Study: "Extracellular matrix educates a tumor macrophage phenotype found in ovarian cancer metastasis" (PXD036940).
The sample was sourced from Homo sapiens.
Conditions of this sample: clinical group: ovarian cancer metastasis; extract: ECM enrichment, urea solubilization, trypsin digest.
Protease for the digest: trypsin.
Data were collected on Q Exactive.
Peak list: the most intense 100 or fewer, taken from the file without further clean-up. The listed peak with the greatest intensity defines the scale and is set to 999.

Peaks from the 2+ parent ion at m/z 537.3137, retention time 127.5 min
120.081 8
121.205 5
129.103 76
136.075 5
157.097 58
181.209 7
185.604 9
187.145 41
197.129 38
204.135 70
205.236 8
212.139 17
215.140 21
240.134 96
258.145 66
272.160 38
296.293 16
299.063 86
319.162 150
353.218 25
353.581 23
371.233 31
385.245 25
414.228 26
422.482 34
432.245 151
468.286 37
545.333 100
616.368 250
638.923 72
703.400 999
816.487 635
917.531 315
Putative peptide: [+43.0058]-LTLSALLDGK [moderate]; [+43.0058]-LTLSALIDGK [very weak]
The sequence fits with Ile and with Leu.
Measured neutral mass: 1072.613 Da
Matched peaks, taking the likeliest candidate: 129.103 is a(1); 157.097 is b(1); 187.145 is TL-CO internal; 197.129 is TL-H2O internal; 204.135 is y(2); 215.140 is TL internal; 240.134 is b(2)-H2O; 258.145 is b(2); 272.160 is LSA internal; 319.162 is y(3); 353.218 is b(3)-H2O; 371.233 is b(3); 385.245 is LSAL internal; 432.245 is y(4); 545.333 is y(5); 616.368 is y(6); 703.400 is y(7); 816.487 is y(8); 917.531 is y(9)